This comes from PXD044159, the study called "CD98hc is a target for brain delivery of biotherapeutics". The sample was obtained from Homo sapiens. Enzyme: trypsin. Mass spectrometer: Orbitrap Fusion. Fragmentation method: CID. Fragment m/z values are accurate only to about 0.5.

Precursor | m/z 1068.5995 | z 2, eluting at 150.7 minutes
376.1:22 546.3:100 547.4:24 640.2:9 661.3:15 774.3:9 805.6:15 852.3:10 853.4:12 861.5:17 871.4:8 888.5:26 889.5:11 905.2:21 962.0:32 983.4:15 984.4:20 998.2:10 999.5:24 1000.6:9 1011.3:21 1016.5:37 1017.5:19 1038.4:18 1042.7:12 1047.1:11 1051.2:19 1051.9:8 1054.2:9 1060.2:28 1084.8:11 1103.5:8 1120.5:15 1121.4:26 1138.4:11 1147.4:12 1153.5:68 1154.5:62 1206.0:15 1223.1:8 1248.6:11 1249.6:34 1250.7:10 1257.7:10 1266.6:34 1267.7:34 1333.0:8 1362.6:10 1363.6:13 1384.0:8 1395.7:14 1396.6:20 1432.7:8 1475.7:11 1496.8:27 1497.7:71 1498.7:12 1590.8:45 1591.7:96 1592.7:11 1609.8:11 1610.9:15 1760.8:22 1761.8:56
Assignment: DVLAQITELHQNLDGLK[TMT6plex]
Assignment confidence: 99%
Alternative assignments: none in contention
Bonds covered: 12 of 16; From protein: Laminin subunit alpha-2 (LAMA2, P24043); Position in protein: 2050-2066; Measured neutral mass: 2135.184 Da; Order not shown by the fragments: D1-V2, L3-Q5, G15-L16
Fragment annotation: {"y3": 546.3, "y8": 1153.5, "y8 iso1": 1154.5, "b14": 1590.8, "y7": 1016.5, "y9 iso1": 1267.7, "y9": 1266.6, "y15 2+": 962.0, "y11": 1496.8, "y6": 888.5, "y3 iso1": 547.4, "y7-NH3": 999.5, "b16": 1760.8, "y1": 376.1, "y7 iso1": 1017.5, "y4": 661.3, "b9": 983.4, "y12 2+": 805.6, "b10": 1120.5, "y10": 1395.7, "b8-NH3": 853.4, "b11": 1248.6, "b13": 1475.7, "y6 iso1": 889.5, "y12": 1609.8, "b12": 1362.6, "b8-H2O": 852.3, "y7-NH3 iso1": 1000.6, "b6": 640.2, "y5": 774.3, "b10-NH3": 1103.5, "y6-NH3": 871.4}